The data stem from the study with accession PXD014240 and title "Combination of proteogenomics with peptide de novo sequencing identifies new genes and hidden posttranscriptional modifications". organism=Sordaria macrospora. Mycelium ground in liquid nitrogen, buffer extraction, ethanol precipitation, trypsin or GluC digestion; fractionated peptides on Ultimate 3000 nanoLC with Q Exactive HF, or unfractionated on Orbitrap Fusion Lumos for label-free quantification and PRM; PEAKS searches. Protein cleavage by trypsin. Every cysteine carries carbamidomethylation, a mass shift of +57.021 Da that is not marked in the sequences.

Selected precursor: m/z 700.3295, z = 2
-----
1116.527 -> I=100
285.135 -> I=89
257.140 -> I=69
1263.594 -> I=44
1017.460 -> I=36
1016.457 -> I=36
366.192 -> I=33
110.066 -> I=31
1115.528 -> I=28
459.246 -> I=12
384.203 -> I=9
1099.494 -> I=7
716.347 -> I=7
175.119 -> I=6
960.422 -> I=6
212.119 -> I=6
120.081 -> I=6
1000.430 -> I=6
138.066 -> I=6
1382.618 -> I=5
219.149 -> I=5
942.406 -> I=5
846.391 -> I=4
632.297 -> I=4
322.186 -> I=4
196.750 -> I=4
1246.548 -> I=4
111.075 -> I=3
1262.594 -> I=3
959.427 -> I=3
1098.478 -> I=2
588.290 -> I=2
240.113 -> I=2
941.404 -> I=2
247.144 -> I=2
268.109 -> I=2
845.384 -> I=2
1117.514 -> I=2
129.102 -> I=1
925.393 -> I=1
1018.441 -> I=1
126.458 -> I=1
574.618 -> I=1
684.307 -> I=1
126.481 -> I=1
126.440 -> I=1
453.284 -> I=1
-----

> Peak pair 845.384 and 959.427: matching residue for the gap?
Gap 114.043: asparagine (N), residue mass 114.043.

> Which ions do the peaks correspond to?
{"175.12": "y(1) +R", "322.19": "y(2) +F", "459.25": "y(3) +H", "588.29": "y(4) +E", "716.35": "y(5) +Q", "845.38": "y(6) +E", "959.43": "y(7) +N", "1016.46": "y(8) +G", "1115.53": "y(9) +V", "1262.59": "y(10) +F", "285.14": "b(2) +HF", "384.20": "b(3) +V", "684.31": "b(6) +GNE", "941.40": "b(8) +QE", "942.41": "y(7)-NH3", "1098.48": "y(9)-NH3", "366.19": "b(3)-H2O", "257.14": "a(2)", "219.15": "internal-FV-CO", "247.14": "internal-FV", "120.08": "immonium F", "1017.46": "y(8) iso1"}

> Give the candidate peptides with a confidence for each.
HFVGNEQEHFR (near certain)